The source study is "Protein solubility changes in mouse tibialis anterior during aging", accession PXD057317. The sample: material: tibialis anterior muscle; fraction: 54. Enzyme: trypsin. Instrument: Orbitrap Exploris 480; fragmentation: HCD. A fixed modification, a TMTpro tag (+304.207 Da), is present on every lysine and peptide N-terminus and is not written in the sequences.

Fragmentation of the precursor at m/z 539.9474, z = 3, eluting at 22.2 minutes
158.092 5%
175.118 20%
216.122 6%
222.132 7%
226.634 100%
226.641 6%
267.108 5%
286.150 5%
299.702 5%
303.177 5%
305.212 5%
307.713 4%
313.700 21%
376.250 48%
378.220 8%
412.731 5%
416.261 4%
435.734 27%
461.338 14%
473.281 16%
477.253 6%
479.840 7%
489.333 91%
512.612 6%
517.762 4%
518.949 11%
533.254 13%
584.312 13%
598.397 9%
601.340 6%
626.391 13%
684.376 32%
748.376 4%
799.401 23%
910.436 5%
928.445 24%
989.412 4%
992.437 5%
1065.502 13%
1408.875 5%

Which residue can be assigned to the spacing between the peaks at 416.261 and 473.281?
The residue matching the gap of 57.020 is glycine (G), residue mass 57.021.

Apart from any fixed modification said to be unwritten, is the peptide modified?
Yes. To be listed: oxidation on M6.

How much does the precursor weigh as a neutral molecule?
By the relation M = (m/z − 1.00728) × 3, M is 1616.820 Da.

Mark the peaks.
y1 +R (175.118); y2 +Q (303.177); y3 +L (416.261); y4 +G (473.281); y5 +Q (601.340); y6 +M(ox) (748.376); y8 +ED (992.437); b1 +A (376.250); b2 +L (489.333); b3 +H (626.391); b3++ (313.700); b4++ +E (378.220); b5++ +D (435.734); y1-NH3 (158.092); y2-NH3 (286.150); y5-NH3 (584.312); y6-CH4SO (684.376); y7-CH4SO (799.401); y8-CH4SO (928.445); y9-CH4SO (1065.502); a2 (461.338); a3 (598.397); internal HE (267.108); cleaved tag (305.212)

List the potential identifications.
ALHEDM(ox)QGLQR - secure

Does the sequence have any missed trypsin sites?
None.